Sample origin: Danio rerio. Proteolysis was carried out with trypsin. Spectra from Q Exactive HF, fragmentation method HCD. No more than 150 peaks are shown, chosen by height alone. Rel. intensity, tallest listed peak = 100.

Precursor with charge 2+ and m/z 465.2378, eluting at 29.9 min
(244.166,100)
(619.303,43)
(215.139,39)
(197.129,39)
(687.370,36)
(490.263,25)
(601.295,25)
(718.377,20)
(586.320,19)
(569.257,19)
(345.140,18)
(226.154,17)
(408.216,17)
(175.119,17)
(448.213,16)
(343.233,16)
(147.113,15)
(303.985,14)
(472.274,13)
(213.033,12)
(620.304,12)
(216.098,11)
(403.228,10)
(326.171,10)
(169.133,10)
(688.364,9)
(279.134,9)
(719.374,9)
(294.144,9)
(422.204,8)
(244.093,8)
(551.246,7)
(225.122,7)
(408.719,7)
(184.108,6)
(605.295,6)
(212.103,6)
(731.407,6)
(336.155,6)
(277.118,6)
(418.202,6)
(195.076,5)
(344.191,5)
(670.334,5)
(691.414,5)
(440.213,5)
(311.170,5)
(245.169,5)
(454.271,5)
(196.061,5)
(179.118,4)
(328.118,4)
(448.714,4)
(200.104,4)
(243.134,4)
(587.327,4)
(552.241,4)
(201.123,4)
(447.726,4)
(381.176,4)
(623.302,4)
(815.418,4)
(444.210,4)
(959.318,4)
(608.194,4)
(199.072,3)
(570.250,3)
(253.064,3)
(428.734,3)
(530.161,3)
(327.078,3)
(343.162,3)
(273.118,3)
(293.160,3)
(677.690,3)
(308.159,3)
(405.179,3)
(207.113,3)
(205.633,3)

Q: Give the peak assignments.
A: [(175.119, "y1"), (403.228, "y3"), (490.263, "y4"), (619.303, "y5"), (718.377, "y6"), (815.418, "y7"), (408.216, "y7^2+"), (212.103, "b2"), (311.170, "b3"), (440.213, "b4"), (273.118, "y2-NH3"), (601.295, "y5-H2O"), (195.076, "b2-NH3"), (293.160, "b3-H2O"), (294.144, "b3-NH3"), (422.204, "b4-H2O"), (623.302, "b6-NH3"), (184.108, "a2"), (308.159, "int(PVE-H2O)"), (326.171, "int(PVE)"), (408.719, "y7^2+ iso1"), (620.304, "y5 iso1"), (719.374, "y6 iso1")]

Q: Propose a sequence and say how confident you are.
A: NPVESLDR (99%)

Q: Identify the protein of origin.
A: Carnitine palmitoyltransferase 1Aa (Liver) isoform X1 (cpt1aa, A0AC58FZ10), residues 433 to 440.